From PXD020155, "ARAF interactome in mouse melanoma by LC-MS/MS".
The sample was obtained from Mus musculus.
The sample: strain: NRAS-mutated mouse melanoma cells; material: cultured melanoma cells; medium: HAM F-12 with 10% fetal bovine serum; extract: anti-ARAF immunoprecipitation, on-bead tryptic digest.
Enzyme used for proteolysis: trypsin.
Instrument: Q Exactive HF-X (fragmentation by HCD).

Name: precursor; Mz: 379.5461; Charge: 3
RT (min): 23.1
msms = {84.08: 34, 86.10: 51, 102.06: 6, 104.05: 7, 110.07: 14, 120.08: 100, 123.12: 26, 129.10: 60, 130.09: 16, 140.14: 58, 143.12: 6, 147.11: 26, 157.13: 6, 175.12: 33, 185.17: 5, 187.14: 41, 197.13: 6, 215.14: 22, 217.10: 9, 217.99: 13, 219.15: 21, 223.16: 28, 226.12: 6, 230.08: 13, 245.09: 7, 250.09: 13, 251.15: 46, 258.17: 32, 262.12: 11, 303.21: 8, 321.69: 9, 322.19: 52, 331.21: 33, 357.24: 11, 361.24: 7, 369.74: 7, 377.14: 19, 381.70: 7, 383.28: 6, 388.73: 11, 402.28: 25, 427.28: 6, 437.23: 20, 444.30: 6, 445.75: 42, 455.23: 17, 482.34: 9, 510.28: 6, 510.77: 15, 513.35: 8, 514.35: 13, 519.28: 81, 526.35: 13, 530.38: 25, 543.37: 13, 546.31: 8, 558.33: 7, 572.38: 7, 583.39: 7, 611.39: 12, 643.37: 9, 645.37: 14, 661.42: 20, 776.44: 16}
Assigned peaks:
mz,ion
84.08,imm. K-NH3
104.05,imm. M
120.08,imm. F
129.10,y1-H2O
130.09,y1-NH3
147.11,y1
219.15,a2
303.21,y2
331.21,y5++
377.14,int FND
388.73,y6++
402.28,y3
437.23,y7-NH3++
445.75,y7++
510.28,y8-H2O++
510.77,y8-NH3++
513.35,y4-NH3
519.28,y8++
530.38,y4
661.42,y5
776.44,y6
Top hit: VFNDMKVRK
Confidence: very high
Molecular formula: C50H85N15O13S | Theoretical neutral mass: 1135.6172 Da | Matched intensity: 46% | Bond coverage: 8 of 8 | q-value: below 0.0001 | Measured neutral mass: 1135.616 Da | Residues the ladder does not order: none